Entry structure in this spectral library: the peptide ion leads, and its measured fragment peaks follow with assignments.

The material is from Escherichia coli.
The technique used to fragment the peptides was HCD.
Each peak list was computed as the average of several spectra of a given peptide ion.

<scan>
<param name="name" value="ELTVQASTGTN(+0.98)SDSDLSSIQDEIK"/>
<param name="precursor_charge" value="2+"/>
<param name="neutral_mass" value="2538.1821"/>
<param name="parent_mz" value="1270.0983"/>
<mz>120.081 126.055 129.103 130.087 136.076 138.055 143.118 147.113 168.066 171.077 171.113 172.072 173.129 175.119 187.072 189.087 197.129 200.103 204.087 207.098 215.140 217.082 225.124 228.135 243.134 244.093 246.109 249.124 254.150 256.093 260.198 271.140 277.119 282.146 296.198 299.172 300.157 308.162 311.172 313.224 326.172 329.145 334.140 339.167 343.162 344.182 347.156 357.139 357.178 371.230 373.137 375.151 379.236 391.161 397.247 401.214 402.203 407.230 419.230 425.242 442.267 444.172 452.253 458.231 459.225 476.250 480.194 504.260 515.288 537.279 571.314 589.336 593.279 614.317 615.305 624.336 632.327 642.341 664.314 666.325 724.326 745.408 795.365 832.443 866.404 919.475 929.433 1016.463 1032.556 1145.504 1234.611 1258.597 1259.554 1387.631 1443.637 1458.666 1708.772 1709.780 1897.862 1922.804</mz>
<h>43 7 12 8 10 26 22 16 11 9 13 8 20 9 8 9 13 15 18 7 23 7 18 35 19 8 10 28 11 7 18 9 60 10 7 11 9 27 9 8 58 8 100 14 11 31 9 9 11 8 10 17 12 8 12 9 17 13 30 35 8 8 7 9 10 13 27 24 10 8 7 13 22 9 11 17 25 9 7 15 7 10 10 20 9 26 11 14 13 8 10 9 9 10 8 9 8 14 11 8</h>
<ann>"" "" "y1-H2O" "y1-NH3" "" "" "" "y1" "" "" "" "" "" "" "" "" "" "" "" "" "a2" "" "b2-H2O" "" "b2" "" "STG internal" "" "" "" "y2" "" "" "" "" "VQA internal" "" "" "" "" "b3-H2O" "" "" "" "" "b3" "STGT internal" "" "IQD internal" "y3-H2O" "QDE internal" "TGTN(+0.98) internal" "" "" "" "" "" "" "" "b4-H2O" "LTVQ internal" "" "" "" "" "" "" "y4" "" "" "b5" "" "" "y5-H2O" "y5-NH3" "b6-H2O" "y5" "b6" "" "y12-H2O²⁺" "" "y6" "" "y7" "" "y8" "" "" "y9" "" "y11" "" "" "" "" "" "" "y16" "y18" ""</ann>
</scan>
Assignment confidence: 99%